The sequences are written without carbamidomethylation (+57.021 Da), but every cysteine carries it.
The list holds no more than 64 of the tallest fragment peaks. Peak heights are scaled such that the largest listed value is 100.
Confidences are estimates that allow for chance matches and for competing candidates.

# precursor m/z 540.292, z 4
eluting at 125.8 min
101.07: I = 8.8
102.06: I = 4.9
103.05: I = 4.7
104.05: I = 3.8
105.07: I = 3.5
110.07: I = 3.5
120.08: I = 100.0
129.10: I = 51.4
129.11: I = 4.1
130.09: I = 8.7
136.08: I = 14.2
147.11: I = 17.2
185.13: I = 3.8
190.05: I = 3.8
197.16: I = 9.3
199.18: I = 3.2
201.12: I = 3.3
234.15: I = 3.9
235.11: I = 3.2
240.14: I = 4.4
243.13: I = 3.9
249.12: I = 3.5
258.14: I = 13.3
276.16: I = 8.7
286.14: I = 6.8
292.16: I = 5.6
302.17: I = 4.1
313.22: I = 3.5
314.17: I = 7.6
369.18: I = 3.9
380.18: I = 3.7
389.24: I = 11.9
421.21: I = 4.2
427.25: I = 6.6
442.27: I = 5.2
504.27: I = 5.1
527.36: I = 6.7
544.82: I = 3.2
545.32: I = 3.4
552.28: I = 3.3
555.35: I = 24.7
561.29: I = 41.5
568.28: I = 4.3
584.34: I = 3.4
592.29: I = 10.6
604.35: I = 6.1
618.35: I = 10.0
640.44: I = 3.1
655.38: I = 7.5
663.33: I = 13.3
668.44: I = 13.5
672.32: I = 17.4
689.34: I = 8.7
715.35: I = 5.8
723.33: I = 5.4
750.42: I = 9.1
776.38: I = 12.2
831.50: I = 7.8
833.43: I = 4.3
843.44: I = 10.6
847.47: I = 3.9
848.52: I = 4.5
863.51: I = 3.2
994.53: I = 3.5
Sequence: KIAELIYKEFFSQGDLEK (confidence 0.99)
Calculated mass: 2157.1358 Da | Matched intensity: 75% | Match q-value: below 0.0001 | Neutral mass: 2157.139 Da | Order not fixed by the main ion series: K1-A3, K8-E9
Fragment annotation:
101.07: I = 8.8 imm(Q)
102.06: I = 4.9 imm(E)
103.05: I = 4.7 ?
104.05: I = 3.8 ?
105.07: I = 3.5 ?
110.07: I = 3.5 ?
120.08: I = 100.0 imm(F)
129.10: I = 51.4 y1-H2O
129.11: I = 4.1 ?
130.09: I = 8.7 y1-NH3
136.08: I = 14.2 imm(Y)
147.11: I = 17.2 y1
185.13: I = 3.8 internal IA
190.05: I = 3.8 ?
197.16: I = 9.3 ?
199.18: I = 3.2 ?
201.12: I = 3.3 ?
234.15: I = 3.9 ?
235.11: I = 3.2 internal FS
240.14: I = 4.4 ?
243.13: I = 3.9 internal EL
249.12: I = 3.5 ?
258.14: I = 13.3 y2-H2O
276.16: I = 8.7 y2
286.14: I = 6.8 internal GDL
292.16: I = 5.6 internal YK
302.17: I = 4.1 ?
313.22: I = 3.5 b3
314.17: I = 7.6 internal IAE
369.18: I = 3.9 ?
380.18: I = 3.7 y7-NH3++
389.24: I = 11.9 y3
421.21: I = 4.2 internal YKE
427.25: I = 6.6 internal IAEL
442.27: I = 5.2 b4
504.27: I = 5.1 y4
527.36: I = 6.7 a5
544.82: I = 3.2 b9++
545.32: I = 3.4 b9++ M+1
552.28: I = 3.3 internal KEFF
555.35: I = 24.7 b5
561.29: I = 41.5 y5
568.28: I = 4.3 internal YKEF
584.34: I = 3.4 ?
592.29: I = 10.6 ?
604.35: I = 6.1 ?
618.35: I = 10.0 b10++
640.44: I = 3.1 a6
655.38: I = 7.5 ?
663.33: I = 13.3 ?
668.44: I = 13.5 b6
672.32: I = 17.4 y6-NH3
689.34: I = 8.7 y6
715.35: I = 5.8 ?
723.33: I = 5.4 ?
750.42: I = 9.1 ?
776.38: I = 12.2 y7
831.50: I = 7.8 b7
833.43: I = 4.3 ?
843.44: I = 10.6 ?
847.47: I = 3.9 ?
848.52: I = 4.5 ?
863.51: I = 3.2 ?
994.53: I = 3.5 ?

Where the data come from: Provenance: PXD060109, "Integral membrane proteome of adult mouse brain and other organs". Sample from Mus musculus. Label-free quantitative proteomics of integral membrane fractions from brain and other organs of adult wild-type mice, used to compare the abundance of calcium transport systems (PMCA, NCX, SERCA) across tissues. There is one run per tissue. Experimental condition: genotype: wild type; material: forebrain; extract: integral membrane fraction (carbonate-extracted); time: adult. Enzyme used for proteolysis: trypsin.